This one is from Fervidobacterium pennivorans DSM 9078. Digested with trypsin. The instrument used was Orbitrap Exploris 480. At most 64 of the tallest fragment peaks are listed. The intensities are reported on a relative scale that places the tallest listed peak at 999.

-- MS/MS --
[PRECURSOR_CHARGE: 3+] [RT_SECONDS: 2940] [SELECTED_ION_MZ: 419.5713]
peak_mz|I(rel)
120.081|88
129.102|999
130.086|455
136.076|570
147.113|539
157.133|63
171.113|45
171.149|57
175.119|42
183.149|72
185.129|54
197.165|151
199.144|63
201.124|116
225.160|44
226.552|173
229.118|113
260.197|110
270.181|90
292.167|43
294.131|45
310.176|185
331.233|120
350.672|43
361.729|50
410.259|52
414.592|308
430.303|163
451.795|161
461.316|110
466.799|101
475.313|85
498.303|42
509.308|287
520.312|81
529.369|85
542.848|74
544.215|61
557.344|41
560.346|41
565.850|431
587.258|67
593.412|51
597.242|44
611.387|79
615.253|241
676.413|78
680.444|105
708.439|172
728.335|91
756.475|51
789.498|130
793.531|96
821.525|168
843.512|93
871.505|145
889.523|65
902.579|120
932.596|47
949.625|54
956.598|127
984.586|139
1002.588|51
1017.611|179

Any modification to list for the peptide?
The answer is no.

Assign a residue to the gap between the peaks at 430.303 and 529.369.
The distance between the peaks is 99.066, which fits the residue mass of valine (V), 99.068.

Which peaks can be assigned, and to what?
147.113 -> y1 +K | 260.197 -> y2 +I | 331.233 -> y3 +A | 430.303 -> y4 +V | 529.369 -> y5 +V | 544.215 -> b5 | 615.253 -> b6 +A | 728.335 -> b7 +I | 129.102 -> y1-H2O | 130.086 -> y1-NH3 | 597.242 -> b6-H2O | 587.258 -> a6 | 270.181 -> int VVA | 120.081 -> imm F

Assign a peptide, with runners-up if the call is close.
1. SFHDGAIVVAIK, probability 99%
Another precursor seems to contribute: KLDLLRPIYK (3+), giving 310.176 -> y2 | 520.312 -> y4 | 676.413 -> y5 | 789.498 -> y6 | 902.579 -> y7 | 949.625 -> b8 | 1017.611 -> y8